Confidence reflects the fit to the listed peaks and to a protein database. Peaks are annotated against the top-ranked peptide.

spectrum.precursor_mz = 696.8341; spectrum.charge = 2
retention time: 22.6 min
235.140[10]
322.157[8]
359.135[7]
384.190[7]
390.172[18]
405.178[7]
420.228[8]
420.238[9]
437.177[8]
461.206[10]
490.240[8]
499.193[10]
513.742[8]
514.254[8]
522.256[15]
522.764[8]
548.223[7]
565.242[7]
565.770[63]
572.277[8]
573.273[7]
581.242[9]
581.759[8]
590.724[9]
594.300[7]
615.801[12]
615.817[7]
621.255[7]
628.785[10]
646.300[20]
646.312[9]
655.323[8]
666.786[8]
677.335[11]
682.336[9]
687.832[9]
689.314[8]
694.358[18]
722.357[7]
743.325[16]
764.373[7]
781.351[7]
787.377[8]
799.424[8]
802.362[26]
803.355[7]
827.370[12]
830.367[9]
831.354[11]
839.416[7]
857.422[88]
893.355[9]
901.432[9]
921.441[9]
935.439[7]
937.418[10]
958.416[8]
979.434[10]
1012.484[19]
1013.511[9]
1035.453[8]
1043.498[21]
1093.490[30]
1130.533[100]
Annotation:
694.358 y6
857.422 y7
1043.498 y8
522.256 y8++
1130.533 y9
565.770 y9++
827.370 b6
677.335 y6-NH3
513.742 y8-NH3++
937.418 b7-H2O
235.140 a2
687.832 prec-H2O++
437.177 internal SWY
565.242 internal SWYQ
Top candidate: YVSWYQQHPGK [high]
Mods: none
Molecular formula: C66H89N17O17
Intensity explained: 43%
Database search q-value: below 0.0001
Measured neutral mass: 1391.654 Da
Cleavage: one end was not made by the enzyme

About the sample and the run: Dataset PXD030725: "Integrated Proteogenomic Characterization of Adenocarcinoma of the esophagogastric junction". Material from Homo sapiens was analysed. Sample details: material: esophagogastric junction tissue. Peptides were generated by digestion with trypsin. MS/MS acquired on autoflex.